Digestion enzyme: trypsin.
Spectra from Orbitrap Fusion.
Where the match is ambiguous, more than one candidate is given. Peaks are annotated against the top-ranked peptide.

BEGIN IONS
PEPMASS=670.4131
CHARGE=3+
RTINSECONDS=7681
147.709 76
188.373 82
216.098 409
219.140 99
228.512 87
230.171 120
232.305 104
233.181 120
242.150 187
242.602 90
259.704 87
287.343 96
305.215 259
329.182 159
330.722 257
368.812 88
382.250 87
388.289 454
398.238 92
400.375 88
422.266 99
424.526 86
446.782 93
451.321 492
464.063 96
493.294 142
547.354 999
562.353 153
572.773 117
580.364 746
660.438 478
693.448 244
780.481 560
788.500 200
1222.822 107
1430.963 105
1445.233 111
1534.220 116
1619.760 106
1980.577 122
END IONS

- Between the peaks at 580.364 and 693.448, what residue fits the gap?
  The distance between the peaks is 113.084, which fits the residue mass of leucine or isoleucine (L/I), 113.084.

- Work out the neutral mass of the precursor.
  In daltons, 2008.217, from (m/z − 1.00728) × 3.

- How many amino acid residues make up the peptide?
  Its length is 12 residues.

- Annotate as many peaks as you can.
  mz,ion
451.32,y1 +K[TMTpro]
580.36,y2 +E
693.45,y3 +I
780.48,y4 +S
547.35,b2 +NK[TMTpro]
660.44,b3 +L
330.72,b3²⁺
788.50,b4 +Q
562.35,y2-H2O
493.29,b6-H2O²⁺
216.10,int. QS
242.15,int. LQ
329.18,int. LQS
305.22,whole tag

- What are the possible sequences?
  NK[TMTpro]LQSQLLSIEK[TMTpro]
Confidence: 0.99

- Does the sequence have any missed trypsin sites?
  1; cleavage was missed after K2.

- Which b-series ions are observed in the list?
  b2, b3 and b4.

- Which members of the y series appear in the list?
  y1, y2, y3 and y4.